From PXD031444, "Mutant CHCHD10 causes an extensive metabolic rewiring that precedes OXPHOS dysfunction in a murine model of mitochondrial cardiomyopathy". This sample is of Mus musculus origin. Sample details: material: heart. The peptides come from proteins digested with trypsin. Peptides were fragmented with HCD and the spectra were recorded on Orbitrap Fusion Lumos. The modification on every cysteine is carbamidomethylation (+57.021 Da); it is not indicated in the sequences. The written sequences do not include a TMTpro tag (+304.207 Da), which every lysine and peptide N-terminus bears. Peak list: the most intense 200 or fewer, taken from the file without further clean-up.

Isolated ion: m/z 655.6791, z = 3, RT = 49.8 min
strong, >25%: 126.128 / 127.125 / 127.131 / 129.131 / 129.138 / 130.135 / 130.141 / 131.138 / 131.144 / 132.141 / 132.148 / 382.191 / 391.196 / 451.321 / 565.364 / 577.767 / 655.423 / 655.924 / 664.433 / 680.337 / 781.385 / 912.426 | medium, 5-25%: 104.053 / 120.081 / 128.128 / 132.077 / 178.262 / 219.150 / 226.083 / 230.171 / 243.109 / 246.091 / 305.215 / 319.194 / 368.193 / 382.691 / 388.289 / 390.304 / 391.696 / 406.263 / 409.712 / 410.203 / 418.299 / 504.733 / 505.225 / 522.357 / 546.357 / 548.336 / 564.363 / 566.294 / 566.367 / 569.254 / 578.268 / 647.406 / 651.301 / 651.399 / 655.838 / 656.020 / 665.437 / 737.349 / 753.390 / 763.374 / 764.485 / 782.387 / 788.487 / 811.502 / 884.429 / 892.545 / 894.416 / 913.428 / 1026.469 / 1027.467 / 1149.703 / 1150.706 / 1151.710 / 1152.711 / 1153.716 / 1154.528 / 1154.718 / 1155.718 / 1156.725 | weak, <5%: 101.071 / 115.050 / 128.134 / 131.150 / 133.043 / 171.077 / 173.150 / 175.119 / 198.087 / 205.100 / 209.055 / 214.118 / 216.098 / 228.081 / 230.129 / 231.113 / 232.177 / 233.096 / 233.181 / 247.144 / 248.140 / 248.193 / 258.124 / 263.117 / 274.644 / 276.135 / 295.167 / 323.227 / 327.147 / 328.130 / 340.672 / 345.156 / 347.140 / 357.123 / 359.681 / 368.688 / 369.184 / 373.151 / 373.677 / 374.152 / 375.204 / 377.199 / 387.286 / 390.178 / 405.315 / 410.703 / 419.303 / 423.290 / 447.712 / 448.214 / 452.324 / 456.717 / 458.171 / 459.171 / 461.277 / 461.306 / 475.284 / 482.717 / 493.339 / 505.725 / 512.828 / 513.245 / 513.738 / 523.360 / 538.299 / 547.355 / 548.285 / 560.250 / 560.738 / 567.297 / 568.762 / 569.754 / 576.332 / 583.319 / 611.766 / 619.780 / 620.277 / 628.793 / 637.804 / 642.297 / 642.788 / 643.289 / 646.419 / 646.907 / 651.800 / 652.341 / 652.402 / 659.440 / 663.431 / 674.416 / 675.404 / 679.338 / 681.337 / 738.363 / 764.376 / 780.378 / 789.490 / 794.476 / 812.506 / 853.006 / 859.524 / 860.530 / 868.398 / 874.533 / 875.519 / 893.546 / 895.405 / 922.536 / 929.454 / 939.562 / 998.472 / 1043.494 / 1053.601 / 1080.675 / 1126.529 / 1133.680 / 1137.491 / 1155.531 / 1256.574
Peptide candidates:
  TCNTMNQFVNK (99%)
Calculated mass: 1964.0105 Da
Explained intensity: 61%
Bonds covered: 10 of 10
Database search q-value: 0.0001
Order taken from the database: none
Interpreted peaks: [(101.07, "imm Q"), (104.05, "imm M"), (120.08, "imm F"), (126.13, "reporter"), (127.13, "reporter"), (127.13, "reporter"), (128.13, "reporter"), (128.13, "reporter"), (129.13, "reporter"), (129.14, "reporter"), (130.14, "reporter"), (130.14, "reporter"), (131.14, "reporter"), (131.14, "reporter"), (131.15, "reporter"), (132.14, "reporter"), (132.15, "reporter"), (133.04, "imm C(cam)"), (198.09, "int. NT-H2O"), (205.10, "int. TM-CO"), (214.12, "int. VN"), (216.10, "int. NT"), (219.15, "int. FV-CO"), (233.10, "int. TM"), (243.11, "int. NQ"), (246.09, "int. MN"), (247.14, "int. FV"), (248.14, "int. QF-CO"), (276.14, "int. QF"), (305.22, "cleaved tag"), (347.14, "int. NTM"), (374.15, "int. MNQ"), (375.20, "int. QFV"), (390.18, "int. NQF"), (406.26, "b1"), (451.32, "y1"), (452.32, "y1 13C"), (538.30, "a2"), (547.36, "y2-H2O"), (548.29, "b2-H2O"), (548.34, "y2-NH3"), (565.36, "y2"), (566.29, "b2"), (566.37, "y2 13C"), (567.30, "b2 13C"), (646.42, "y3-H2O"), (647.41, "y3-NH3"), (652.34, "a3"), (664.43, "y3"), (665.44, "y3 13C"), (680.34, "b3"), (681.34, "b3 13C"), (753.39, "a4"), (763.37, "b4-H2O"), (764.38, "b4-H2O 13C"), (781.39, "b4"), (782.39, "b4 13C"), (794.48, "y4-NH3"), (811.50, "y4"), (812.51, "y4 13C"), (884.43, "a5"), (894.42, "b5-H2O"), (895.41, "b5-NH3"), (912.43, "b5"), (913.43, "b5 13C"), (922.54, "y5-NH3"), (939.56, "y5"), (998.47, "a6"), (1026.47, "b6"), (1027.47, "b6 13C"), (1053.60, "y6"), (1126.53, "a7"), (1137.49, "b7-NH3"), (1154.53, "b7"), (1155.53, "b7 13C")]